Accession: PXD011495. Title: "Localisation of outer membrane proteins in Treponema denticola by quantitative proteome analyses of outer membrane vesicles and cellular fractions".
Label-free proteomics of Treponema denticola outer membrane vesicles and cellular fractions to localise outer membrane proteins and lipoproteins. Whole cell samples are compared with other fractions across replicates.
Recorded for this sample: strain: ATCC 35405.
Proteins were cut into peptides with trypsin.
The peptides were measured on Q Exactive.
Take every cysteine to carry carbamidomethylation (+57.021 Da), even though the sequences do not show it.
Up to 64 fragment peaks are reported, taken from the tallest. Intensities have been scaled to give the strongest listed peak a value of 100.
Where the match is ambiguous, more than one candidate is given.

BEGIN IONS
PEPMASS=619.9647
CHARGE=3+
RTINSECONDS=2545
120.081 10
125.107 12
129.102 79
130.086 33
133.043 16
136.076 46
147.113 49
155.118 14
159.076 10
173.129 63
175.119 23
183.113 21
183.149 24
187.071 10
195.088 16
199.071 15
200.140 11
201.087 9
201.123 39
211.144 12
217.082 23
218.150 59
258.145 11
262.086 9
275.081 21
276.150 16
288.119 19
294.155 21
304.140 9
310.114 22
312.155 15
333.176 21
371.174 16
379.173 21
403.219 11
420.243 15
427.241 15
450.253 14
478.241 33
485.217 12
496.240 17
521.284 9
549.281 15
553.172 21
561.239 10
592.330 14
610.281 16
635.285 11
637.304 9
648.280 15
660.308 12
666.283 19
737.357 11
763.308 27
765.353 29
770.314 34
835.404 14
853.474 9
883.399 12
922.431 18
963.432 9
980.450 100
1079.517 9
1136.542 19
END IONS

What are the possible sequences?
* LSEAPSHGVPICNYDAK: very strong, 99%

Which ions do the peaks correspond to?
y8 (980.450), y1-H2O (129.102), a2 (173.129), y2 (218.150), y1 (147.113), Imm-Y (136.076), b2 (201.123), y6 (770.314), PSHGV internal (478.241), y1-NH3 (130.086), PICNYD internal (763.308), PI-CO internal (183.149), SE internal (217.082), CNYD internal (553.172), HGV internal (294.155), b2-H2O (183.113), CN internal (275.081), y3 (333.176), PSHG internal (379.173), y10 (1136.542), SEA internal (288.119), y4 (496.240), y5 (610.281), HG internal (195.088), PIC internal (371.174), Imm-C(cam) (133.043), PICNY internal (648.280), SE-H2O internal (199.071), b3-H2O (312.155), y7 (883.399), PICN internal (485.217), PI internal (211.144), y2-H2O (200.140), DA internal (187.071), DA-CO internal (159.076), y8-NH3 (963.432), y9 (1079.517), y11^2 (637.304), EA internal (201.087)

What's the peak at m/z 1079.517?
m/z 1079.517 is labelled y9, which refers to the last 9 residues (VPICNYDAK), charge 1+.

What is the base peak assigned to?
At m/z 980.450: y8, corresponding to the last 8 residues (PICNYDAK), charge 1+.

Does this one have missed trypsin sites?
There are none.

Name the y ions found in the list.
y1, y2, y3, y4, y5, y6, y7, y8, y9, y10 and y11.